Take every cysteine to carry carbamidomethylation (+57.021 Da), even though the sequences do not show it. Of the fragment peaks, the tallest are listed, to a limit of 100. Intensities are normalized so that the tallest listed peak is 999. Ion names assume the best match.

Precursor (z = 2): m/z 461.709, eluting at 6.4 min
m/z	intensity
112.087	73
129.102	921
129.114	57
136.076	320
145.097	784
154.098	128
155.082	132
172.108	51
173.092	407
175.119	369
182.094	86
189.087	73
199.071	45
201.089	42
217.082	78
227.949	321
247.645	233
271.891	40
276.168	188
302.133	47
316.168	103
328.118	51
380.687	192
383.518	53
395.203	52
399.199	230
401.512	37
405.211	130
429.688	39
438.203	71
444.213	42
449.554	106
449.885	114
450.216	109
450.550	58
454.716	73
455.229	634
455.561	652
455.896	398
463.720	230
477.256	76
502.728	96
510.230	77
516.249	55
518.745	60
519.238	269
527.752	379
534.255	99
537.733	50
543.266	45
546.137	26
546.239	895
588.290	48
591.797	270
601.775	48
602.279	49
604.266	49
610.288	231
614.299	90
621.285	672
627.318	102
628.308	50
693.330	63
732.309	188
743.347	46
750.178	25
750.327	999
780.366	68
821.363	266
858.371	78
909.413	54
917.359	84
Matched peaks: 175.12: y1, 276.17: y2, 405.21: y3, 534.26: y4, 621.29: y5, 750.33: y6, 821.36: y7, 173.09: b2, 302.13: b3, 516.25: y4-H2O, 604.27: y5-NH3, 732.31: y6-H2O, 155.08: b2-H2O, 145.10: a2, 112.09: imm(R-NH3), 129.11: imm(R)
Putative IDs:
1. TAQ[Deamidated]SEETR | 0.99
Modifications: deamidation on Q3
Matched intensity: 34%
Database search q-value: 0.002
Precursor neutral mass: 921.403 Da

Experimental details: The study's record names Mus musculus and Heterocephalus glaber. Sample details: extract: in-gel tryptic digest. Proteolytic enzyme: trypsin. Acquisition: HCD on Orbitrap Exploris 480.